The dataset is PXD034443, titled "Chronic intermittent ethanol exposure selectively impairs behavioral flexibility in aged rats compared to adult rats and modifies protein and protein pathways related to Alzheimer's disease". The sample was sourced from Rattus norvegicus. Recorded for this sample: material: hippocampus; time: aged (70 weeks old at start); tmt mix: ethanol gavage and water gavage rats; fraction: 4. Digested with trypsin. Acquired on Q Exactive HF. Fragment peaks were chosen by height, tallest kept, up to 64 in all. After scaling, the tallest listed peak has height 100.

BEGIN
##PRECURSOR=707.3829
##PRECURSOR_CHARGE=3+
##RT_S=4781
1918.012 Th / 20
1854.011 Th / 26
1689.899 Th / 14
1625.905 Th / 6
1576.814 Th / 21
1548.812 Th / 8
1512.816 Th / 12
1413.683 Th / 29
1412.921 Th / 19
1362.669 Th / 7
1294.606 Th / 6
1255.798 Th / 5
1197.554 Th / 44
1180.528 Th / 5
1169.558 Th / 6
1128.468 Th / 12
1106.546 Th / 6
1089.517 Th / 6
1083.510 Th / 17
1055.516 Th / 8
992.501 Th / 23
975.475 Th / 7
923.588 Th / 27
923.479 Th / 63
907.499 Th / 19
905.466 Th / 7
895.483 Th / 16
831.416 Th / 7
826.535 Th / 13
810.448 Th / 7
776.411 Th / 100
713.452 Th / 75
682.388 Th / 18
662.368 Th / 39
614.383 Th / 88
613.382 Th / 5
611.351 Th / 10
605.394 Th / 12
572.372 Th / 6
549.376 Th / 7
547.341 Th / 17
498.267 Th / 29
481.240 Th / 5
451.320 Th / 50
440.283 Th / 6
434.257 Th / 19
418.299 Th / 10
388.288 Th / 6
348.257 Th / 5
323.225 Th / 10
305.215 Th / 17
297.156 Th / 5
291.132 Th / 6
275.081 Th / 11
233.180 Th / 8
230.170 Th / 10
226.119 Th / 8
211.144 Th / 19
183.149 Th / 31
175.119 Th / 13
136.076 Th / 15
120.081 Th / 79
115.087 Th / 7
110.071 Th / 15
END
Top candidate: [TMTpro]-ELDNFC[Carbamidomethyl]NPIVYK[TMTpro] [0.99]
Chemical formula: C84[13C]14H152N18[15N]4O27S
Calculated monoisotopic mass: 2119.1269 Da
Error: -0.0 ppm
Bond coverage: 11 of 11
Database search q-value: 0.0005
Taxon: Rattus norvegicus
Residues the ladder does not order: none
Ion assignments: 120.081: imm(F) | 136.076: imm(Y) | 183.149: int PI-CO | 211.144: int PI | 275.081: int C[Carbamidomethyl]N | 305.215: cleaved tag | 434.257: b(1) | 451.320: y(1) | 547.341: b(2) | 614.383: y(2) | 662.368: b(3) | 713.452: y(3) | 776.411: b(4) | 826.535: y(4) | 895.483: a(5) | 905.466: b(5)-H2O | 923.479: b(5) | 923.588: y(5) | 1055.516: a(6) | 1083.510: b(6) | 1169.558: a(7) | 1180.528: b(7)-NH3 | 1197.554: b(7) | 1294.606: b(8)